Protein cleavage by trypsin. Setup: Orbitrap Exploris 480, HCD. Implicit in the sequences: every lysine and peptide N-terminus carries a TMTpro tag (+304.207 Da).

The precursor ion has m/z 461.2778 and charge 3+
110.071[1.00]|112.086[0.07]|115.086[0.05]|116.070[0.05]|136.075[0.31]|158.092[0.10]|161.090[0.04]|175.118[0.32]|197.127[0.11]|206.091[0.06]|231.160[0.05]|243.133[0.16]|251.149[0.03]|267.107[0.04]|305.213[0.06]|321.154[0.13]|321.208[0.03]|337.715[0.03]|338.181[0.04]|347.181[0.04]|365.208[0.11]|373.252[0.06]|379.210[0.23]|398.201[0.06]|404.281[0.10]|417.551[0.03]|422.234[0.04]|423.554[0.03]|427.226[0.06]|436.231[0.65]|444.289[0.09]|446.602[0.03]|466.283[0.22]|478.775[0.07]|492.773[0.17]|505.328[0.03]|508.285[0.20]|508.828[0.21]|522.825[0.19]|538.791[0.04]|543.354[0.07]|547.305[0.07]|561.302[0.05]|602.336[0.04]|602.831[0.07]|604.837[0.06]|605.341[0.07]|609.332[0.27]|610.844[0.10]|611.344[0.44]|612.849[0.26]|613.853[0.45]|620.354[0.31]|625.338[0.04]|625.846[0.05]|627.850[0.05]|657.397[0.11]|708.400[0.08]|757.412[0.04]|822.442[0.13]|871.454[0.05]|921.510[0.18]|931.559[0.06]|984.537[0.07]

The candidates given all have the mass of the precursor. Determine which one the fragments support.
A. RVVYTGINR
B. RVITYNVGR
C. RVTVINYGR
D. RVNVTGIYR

RVNVTGIYR (D).

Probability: 0.99
Annotation:
- y1, 175.12
- y2, 338.18
- y4, 508.29
- y5, 609.33
- y6, 708.40
- y7, 822.44
- y8, 921.51
- b1++, 231.16
- b3++, 337.72
- b6, 931.56
- b6++, 466.28
- b7++, 522.83
- y1-NH3, 158.09
- y2-NH3, 321.15
- b2-NH3, 543.35
- b3-NH3, 657.40
- immonium R-NH3, 112.09
- immonium Y, 136.08
- intact tag, 305.21